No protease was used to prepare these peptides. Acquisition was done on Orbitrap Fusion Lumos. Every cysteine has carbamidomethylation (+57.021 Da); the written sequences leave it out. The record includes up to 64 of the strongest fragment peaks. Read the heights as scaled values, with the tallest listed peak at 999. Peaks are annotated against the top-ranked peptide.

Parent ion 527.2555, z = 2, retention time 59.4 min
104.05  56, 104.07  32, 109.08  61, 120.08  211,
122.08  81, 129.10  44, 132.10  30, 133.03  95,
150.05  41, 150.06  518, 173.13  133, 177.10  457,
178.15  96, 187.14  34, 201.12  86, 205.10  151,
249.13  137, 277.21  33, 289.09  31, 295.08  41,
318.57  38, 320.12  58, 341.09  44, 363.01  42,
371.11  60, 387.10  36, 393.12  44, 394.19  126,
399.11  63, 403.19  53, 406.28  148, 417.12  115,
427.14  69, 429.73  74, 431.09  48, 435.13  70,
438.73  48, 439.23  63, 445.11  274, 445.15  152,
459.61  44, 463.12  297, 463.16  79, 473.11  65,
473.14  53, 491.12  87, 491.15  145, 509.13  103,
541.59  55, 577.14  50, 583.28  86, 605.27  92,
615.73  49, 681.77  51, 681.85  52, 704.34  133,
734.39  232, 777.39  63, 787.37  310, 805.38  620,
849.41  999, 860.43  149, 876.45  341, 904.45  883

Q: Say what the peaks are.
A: {"y1+ +M": 150.06, "y2+ +V": 249.13, "y6+": 734.39, "y7+ +D": 849.41, "b2+ +GF": 205.10, "b3+ +D": 320.12, "b5+ +ER": 605.27, "b6+ +V": 704.34, "b7+ +T": 805.38, "b7++": 403.19, "b8+ +V": 904.45, "b7-H2O+": 787.37, "b7-H2O++": 394.19, "a2+": 177.10, "a7+": 777.39, "a8+": 876.45, "int VT-CO": 173.13, "int VT": 201.12, "imm. M": 104.05, "imm. F": 120.08}

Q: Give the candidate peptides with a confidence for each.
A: GFDERVTVM
Assignment confidence: very high, 99%

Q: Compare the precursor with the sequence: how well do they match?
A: The deviation from the calculated m/z of 527.2553 is +0.3 ppm.

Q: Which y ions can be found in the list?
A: y1, y2, y6 and y7.

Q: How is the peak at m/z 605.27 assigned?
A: m/z 605.27 corresponds to b5+, i.e. the first 5 residues (GFDER), charge 1+.